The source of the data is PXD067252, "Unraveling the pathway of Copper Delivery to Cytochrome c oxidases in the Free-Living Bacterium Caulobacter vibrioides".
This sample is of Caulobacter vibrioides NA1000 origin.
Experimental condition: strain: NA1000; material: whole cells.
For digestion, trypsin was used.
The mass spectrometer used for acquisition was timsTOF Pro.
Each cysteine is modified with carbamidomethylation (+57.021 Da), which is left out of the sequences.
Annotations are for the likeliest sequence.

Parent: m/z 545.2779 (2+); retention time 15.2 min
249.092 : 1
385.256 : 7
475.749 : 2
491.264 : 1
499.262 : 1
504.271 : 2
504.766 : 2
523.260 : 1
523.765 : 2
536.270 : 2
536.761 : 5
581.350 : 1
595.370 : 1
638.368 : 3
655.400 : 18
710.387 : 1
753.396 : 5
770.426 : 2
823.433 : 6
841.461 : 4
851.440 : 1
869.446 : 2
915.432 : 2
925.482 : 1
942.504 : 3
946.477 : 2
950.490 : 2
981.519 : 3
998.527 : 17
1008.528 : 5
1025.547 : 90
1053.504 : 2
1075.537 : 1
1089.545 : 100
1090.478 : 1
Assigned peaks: b2+ at 249.09 | y3+ at 385.26 | p-H2O++ at 536.27 | p-NH3++ at 536.76 | y5-NH3+ at 581.35 | y6-NH3+ at 638.37 | y6+ at 655.40 | y7-NH3+ at 753.40 | y7+ at 770.43 | y8+ at 841.46 | b9-CH4SO+ at 851.44 | b9+ at 915.43 | y9-NH3+ at 925.48 | y9+ at 942.50 | p+ at 1089.55
Possible peptides:
1. M[Oxidation]TADGGRPLR (99%)
Theoretical neutral mass: 1088.5397 Da; Share of listed intensity explained: 52%; Bonds covered: 6 of 9; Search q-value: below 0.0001; Source protein: N-succinylglutamate 5-semialdehyde dehydrogenase 1 (astD1, Q9AAL5); Taxon: Caulobacter vibrioides; Precursor neutral mass: 1088.541 Da